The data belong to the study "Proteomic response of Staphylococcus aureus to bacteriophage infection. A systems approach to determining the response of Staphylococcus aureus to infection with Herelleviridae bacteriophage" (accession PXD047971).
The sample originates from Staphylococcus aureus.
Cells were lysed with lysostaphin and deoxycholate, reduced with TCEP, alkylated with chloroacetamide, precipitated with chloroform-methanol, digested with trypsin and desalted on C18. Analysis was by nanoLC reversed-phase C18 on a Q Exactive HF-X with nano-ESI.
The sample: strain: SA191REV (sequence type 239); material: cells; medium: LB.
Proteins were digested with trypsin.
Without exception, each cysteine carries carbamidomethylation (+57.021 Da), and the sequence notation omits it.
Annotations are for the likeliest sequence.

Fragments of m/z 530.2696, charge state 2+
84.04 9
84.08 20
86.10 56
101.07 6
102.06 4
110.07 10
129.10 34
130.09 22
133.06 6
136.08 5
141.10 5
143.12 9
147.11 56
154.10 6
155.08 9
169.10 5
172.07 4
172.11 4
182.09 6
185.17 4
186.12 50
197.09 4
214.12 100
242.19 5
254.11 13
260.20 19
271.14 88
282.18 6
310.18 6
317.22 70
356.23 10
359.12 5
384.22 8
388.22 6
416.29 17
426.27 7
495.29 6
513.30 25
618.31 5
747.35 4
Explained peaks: 147.11 = y1 +K; 260.20 = y2 +I; 618.31 = y5 +DDQ; 747.35 = y6 +E; 129.10 = y1-H2O; 130.09 = y1-NH3; 242.19 = y2-H2O; 182.09 = b2-H2O; 101.07 = a1; 172.11 = a2; 359.12 = int DDQ; 84.04 = immonium E-H2O; 84.08 = immonium K-NH3; 86.10 = immonium L/I; 102.06 = immonium E
ID: QALEDDQIK (confident, 99%)
Modified residues: none
Molecular formula: C44H74N12O18
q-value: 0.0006
Protein match: Translation initiation factor IF-2 (infB, P65133)
Residues: 36-44
Species: Staphylococcus aureus
Precursor neutral mass: 1058.525 Da